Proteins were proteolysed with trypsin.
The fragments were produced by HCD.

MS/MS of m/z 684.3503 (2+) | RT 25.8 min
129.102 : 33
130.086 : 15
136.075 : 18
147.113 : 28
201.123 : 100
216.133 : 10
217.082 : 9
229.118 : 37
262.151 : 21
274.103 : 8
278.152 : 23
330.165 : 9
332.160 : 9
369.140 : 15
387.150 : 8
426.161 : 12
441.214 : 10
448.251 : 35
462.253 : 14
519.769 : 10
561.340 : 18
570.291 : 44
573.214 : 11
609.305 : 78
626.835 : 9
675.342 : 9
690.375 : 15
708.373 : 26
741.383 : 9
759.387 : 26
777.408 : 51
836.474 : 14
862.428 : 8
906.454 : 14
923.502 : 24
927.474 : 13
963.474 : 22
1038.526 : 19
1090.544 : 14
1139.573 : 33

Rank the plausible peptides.
DITDSKVPAYMK (secure, 99%)

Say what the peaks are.
129.102 y1-H2O, 130.086 y1-NH3, 136.075 imm. Y, 147.113 y1, 201.123 a2, 216.133 internal SK, 217.082 internal TD, 229.118 b2, 278.152 y2, 330.165 b3, 332.160 internal PAY, 441.214 y3, 462.253 y8++, 519.769 y9++, 570.291 y10++, 609.305 y5, 626.835 y11++, 675.342 prec-H2O++, 708.373 y6, 759.387 b7, 836.474 y7, 923.502 y8, 927.474 b9, 1038.526 y9, 1090.544 b10, 1139.573 y10

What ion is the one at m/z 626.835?
The peak at m/z 626.835 is the ion y11++, which here means the last 11 residues (ITDSKVPAYMK), charge 2+.

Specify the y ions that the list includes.
y1, y2, y3, y5, y6, y7, y8, y9, y10 and y11.